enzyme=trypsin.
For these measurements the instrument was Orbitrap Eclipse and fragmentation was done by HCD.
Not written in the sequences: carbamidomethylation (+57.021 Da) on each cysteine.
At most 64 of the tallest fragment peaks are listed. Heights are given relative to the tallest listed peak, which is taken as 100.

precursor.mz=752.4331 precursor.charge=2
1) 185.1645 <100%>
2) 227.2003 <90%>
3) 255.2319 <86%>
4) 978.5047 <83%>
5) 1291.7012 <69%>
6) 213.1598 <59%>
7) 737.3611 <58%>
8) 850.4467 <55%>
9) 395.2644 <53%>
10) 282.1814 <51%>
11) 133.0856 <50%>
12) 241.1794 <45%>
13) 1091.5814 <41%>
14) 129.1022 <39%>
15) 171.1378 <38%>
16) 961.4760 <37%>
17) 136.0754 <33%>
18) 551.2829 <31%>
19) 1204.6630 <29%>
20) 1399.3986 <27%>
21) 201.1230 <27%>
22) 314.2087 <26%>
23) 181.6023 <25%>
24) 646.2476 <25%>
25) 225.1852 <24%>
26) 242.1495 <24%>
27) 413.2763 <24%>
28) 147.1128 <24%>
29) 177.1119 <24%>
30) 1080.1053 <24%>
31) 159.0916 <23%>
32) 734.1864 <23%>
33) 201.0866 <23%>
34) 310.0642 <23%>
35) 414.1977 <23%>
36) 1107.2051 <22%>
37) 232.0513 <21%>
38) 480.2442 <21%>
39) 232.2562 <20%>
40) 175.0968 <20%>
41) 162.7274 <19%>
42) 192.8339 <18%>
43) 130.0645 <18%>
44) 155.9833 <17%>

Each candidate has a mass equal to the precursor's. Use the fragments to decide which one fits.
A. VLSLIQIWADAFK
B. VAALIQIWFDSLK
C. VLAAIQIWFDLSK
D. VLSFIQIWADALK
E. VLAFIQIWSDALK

A fits best. In terms of matched b and y ions, the counts are 11 for A, 2 for B, 3 for C, 4 for D and 3 for E.

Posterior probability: 0.99
Matched peaks: 147.1128 is y1 | 480.2442 is y4 | 551.2829 is y5 | 737.3611 is y6 | 850.4467 is y7 | 978.5047 is y8 | 1091.5814 is y9 | 1204.6630 is y10 | 1291.7012 is y11 | 213.1598 is b2 | 413.2763 is b4 | 129.1022 is y1-H2O | 961.4760 is y8-NH3 | 282.1814 is b3-H2O | 395.2644 is b4-H2O | 185.1645 is a2 | 201.1230 is LS internal | 242.1495 is IQ internal | 314.2087 is LSL internal | 159.0916 is imm W